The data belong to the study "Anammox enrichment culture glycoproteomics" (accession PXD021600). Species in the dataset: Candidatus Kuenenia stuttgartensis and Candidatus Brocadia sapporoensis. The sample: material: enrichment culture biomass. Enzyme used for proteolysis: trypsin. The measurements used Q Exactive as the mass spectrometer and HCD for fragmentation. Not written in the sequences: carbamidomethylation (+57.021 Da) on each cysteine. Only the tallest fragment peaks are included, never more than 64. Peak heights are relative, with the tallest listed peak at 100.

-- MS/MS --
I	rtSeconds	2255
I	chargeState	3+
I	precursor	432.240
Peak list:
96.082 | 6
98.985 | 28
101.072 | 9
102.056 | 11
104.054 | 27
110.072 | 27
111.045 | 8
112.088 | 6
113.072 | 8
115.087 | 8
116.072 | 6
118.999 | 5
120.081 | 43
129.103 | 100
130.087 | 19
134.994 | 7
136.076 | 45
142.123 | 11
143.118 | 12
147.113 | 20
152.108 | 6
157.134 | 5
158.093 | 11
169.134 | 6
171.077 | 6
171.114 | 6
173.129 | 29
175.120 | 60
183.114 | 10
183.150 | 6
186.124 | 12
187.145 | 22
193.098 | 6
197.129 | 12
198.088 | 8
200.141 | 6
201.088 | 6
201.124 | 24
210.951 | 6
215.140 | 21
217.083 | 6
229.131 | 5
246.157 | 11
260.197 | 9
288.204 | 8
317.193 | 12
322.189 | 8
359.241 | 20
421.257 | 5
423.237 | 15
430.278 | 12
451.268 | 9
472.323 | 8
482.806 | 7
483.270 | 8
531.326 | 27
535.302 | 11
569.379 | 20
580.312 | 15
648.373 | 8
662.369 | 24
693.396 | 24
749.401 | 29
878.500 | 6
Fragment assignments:
  102.056 imm(E)
  112.088 imm(R-NH3)
  136.076 imm(Y)
  158.093 y1-NH3
  175.120 y1
  187.145 a2
  197.129 b2-H2O
  215.140 b2
  288.204 y2
  451.268 y3
  580.312 y4
  693.396 y5
Candidate: LTDSGKIEYLR [0.99]
PTMs: none
Molecular formula: C57H95N15O19
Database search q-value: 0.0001